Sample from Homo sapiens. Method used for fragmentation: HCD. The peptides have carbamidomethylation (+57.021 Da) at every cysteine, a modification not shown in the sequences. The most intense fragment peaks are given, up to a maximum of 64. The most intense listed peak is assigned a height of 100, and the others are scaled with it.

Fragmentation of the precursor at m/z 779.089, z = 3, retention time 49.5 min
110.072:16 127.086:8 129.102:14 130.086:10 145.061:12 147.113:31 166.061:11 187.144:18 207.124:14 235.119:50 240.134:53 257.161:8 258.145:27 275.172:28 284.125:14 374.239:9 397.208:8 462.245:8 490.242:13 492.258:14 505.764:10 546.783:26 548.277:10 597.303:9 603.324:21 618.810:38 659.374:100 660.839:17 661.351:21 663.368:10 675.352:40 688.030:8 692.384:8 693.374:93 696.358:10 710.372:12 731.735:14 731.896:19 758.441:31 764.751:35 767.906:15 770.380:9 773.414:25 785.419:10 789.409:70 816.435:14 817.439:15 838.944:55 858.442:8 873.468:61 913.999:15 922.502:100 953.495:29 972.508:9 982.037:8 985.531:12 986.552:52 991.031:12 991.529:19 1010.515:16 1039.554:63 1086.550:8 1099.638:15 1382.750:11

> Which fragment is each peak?
mz,ion
147.113,y1+
275.172,y2+
374.239,y3+
659.374,y6+
758.441,y7+
873.468,y8+
986.552,y9+
1099.638,y10+
663.368,y12++
1382.750,y13+
922.502,y17++
991.031,y18++
1039.554,y19++
693.374,y19+++
145.061,b1+
258.145,b2+
492.258,b4+
816.435,b7+
953.495,b8+
1010.515,b9+
505.764,b9++
618.810,b11++
675.352,b12++
731.896,b13++
789.409,b14++
838.944,b15++
129.102,y1-H2O+
130.086,y1-NH3+
257.161,y2-H2O+
240.134,b2-H2O+
972.508,b18-H2O++
1086.550,b20-NH3++
773.414,prec-NH3+++
207.124,int. PH-CO
235.119,int. PH
284.125,int. GPE
397.208,int. GPEI
462.245,int. HPNL
696.358,int. PHPNLH
110.072,Imm-H
991.529,y18++ 13C

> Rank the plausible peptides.
[+43.0058]-TLPHPNLHGPEILDVPSTVQK
Certainty: confident
Alternatives: none